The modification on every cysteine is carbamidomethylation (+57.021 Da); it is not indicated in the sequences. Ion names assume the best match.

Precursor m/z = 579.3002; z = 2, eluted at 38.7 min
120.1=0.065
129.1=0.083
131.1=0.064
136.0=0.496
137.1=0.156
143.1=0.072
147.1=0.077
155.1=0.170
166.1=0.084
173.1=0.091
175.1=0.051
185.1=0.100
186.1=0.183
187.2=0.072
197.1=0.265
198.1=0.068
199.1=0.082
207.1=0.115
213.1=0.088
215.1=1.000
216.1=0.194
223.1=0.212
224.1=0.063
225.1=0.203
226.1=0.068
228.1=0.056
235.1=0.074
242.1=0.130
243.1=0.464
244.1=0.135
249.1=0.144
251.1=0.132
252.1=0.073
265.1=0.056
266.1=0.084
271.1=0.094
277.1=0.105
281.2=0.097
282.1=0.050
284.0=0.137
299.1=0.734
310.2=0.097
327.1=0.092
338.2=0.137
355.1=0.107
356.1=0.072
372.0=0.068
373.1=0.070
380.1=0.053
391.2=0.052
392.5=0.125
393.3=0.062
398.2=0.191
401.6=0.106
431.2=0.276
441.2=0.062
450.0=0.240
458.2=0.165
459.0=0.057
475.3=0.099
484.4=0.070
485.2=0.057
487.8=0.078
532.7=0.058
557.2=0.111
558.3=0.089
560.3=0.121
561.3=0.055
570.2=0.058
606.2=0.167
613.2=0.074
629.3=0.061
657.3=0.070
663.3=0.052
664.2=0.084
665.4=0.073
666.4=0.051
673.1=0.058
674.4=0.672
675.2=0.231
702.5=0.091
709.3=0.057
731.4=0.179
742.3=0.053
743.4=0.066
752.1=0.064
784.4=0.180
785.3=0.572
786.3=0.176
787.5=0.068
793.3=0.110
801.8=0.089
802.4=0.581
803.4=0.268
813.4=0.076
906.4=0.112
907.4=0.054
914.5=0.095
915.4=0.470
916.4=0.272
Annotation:
155.1,y1
284.0,y2
431.2,y3
560.3,y4
674.4,y5
802.4,y6
401.6,y6²⁺
915.4,y7
458.2,y7²⁺
243.1,b2
484.4,b4
266.1,y2-H2O
657.3,y5-NH3
785.3,y6-NH3
225.1,b2-H2O
338.2,b3-H2O
709.3,b6-H2O
215.1,a2
120.1,imm. F
561.3,y4 iso1
675.2,y5 iso1
786.3,y6-NH3 iso1
803.4,y6 iso1
916.4,y7 iso1
Best match: ELIQNEFEK[Label:13C(6)15N(2)] [99%]
Chemical formula: C45[13C]6H80N10[15N]2O18
Calculated mass: 1156.5856 Da
Matched intensity: 44%
Bonds covered: 7 of 8
Stretches of unproven order: E1-L2

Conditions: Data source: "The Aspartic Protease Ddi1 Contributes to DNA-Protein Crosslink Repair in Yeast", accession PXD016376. Species: Saccharomyces cerevisiae. The sample: material: chromatin fraction. Proteolytic enzyme: trypsin. Run on Orbitrap Fusion, fragmented with HCD. Fragment m/z values are accurate only to about 0.5.